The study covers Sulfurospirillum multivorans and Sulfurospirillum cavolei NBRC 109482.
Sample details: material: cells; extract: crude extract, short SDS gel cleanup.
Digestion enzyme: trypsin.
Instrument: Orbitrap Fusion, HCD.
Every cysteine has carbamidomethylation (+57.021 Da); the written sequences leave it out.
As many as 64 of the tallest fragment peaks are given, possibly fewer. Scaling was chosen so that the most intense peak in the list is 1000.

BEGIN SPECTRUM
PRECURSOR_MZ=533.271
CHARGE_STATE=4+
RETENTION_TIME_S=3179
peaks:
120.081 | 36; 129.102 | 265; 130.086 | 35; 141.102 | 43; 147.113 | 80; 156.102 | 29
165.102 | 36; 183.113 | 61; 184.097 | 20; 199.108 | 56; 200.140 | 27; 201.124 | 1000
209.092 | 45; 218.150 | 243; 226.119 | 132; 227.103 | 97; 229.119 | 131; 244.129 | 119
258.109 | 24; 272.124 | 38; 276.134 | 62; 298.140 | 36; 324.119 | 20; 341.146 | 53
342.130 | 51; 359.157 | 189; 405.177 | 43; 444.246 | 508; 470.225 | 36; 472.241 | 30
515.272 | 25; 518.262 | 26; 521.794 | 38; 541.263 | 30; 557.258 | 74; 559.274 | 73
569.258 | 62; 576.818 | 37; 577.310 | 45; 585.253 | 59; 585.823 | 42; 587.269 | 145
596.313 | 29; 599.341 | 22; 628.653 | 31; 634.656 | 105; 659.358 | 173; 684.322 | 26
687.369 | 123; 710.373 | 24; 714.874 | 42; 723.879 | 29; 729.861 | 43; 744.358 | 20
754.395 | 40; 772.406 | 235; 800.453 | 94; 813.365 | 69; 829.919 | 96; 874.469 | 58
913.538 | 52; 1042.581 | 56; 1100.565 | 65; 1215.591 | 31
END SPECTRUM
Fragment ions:
| m/z | ion |
|---|---|
| 147.11 | y1 +K |
| 218.15 | y2 +A |
| 444.25 | y4 +PE |
| 559.27 | y5 +D |
| 687.37 | y6 +K |
| 800.45 | y7 +I |
| 913.54 | y8 +L |
| 1042.58 | y9 +E |
| 521.79 | y9++ |
| 585.82 | y10++ +Q |
| 659.36 | y11++ +F |
| 723.88 | y12++ +E |
| 772.41 | y13++ +P |
| 515.27 | y13+++ |
| 829.92 | y14++ +D |
| 596.31 | y15+++ +K |
| 634.66 | y16+++ +D |
| 229.12 | b2 +DL |
| 472.24 | b4 +DK |
| 587.27 | b5 +D |
| 684.32 | b6 +P |
| 813.37 | b7 +E |
| 129.10 | y1-H2O |
| 130.09 | y1-NH3 |
| 200.14 | y2-H2O |
| 541.26 | y5-H2O |
| 576.82 | y10-H2O++ |
| 577.31 | y10-NH3++ |
| 714.87 | y12-H2O++ |
| 569.26 | b5-H2O |
| 201.12 | a2 |
| 199.11 | internal PE-CO |
| 209.09 | internal PE-H2O |
| 227.10 | internal PE |
| 244.13 | internal DK |
| 258.11 | internal QE |
| 276.13 | internal FQ |
| 298.14 | internal PEA |
| 324.12 | internal DPE-H2O |
| 342.13 | internal DPE |
| 359.16 | internal DKD |
| 405.18 | internal EFQ |
| 470.23 | internal KDPE |
| 518.26 | internal FQEL |
| 744.36 | internal PEFQEL |
| 120.08 | imm(F) |
Possible peptides:
- DLDKDPEFQELIKDPEAK - 99%
Modifications: none | Chemical formula: C94H148N22O34 | Monoisotopic mass: 2129.0528 Da | Intensity explained: 85% | Bonds covered: 15 of 17 | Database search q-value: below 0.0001 | Taxon: Sulfurospirillum multivorans | Precursor neutral mass: 2129.055 Da